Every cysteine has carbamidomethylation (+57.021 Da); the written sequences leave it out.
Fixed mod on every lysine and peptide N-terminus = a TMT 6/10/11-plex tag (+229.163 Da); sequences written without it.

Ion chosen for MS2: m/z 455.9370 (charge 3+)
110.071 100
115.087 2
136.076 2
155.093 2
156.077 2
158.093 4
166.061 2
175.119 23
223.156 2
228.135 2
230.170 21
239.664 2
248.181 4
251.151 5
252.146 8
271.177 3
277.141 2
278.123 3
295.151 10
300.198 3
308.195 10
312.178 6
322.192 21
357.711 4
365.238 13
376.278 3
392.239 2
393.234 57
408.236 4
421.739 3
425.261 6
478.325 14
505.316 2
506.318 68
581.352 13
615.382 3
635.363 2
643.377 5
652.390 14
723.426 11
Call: YIHAAGVIHR (99%)
Modified residues: only the fixed ones
Chemical formula: C60[13C]4H101N18[15N]O14
Calculated mass: 1364.7880 Da
Precursor error: +0.9 ppm
Matched intensity: 89%
Bond coverage: 9 of 9
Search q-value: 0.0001
Protein match: Mitogen-activated protein kinase 12 (Mapk12, O08911)
Location: 143-152
Protein's organism: Mus musculus
Neutral mass: 1364.789 Da
Assignments: {"immonium H": 110.071, "immonium Y": 136.076, "y1-17": 158.093, "y1": 175.119, "internal-IH-28": 223.156, "internal-AGV": 228.135, "whole tag": 230.170, "internal-IH": 251.151, "y2-17": 295.151, "y2": 312.178, "b3^2": 322.192, "b4^2": 357.711, "a1": 365.238, "b1": 393.234, "y3-17": 408.236, "b6^2": 421.739, "y3": 425.261, "a2": 478.325, "b2": 506.318, "y5": 581.352, "a3": 615.382, "y6-17": 635.363, "b3": 643.377, "y6": 652.390, "y7": 723.426}

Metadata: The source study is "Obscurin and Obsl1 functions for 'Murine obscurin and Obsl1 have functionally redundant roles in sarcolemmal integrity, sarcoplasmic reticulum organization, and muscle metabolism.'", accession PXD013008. The sample under study is from Mus musculus. Recorded for this sample: run type: fraction series; material: soleus muscle. Protein digestion was performed with trypsin. Instrument: LTQ Orbitrap Elite; fragmentation: HCD.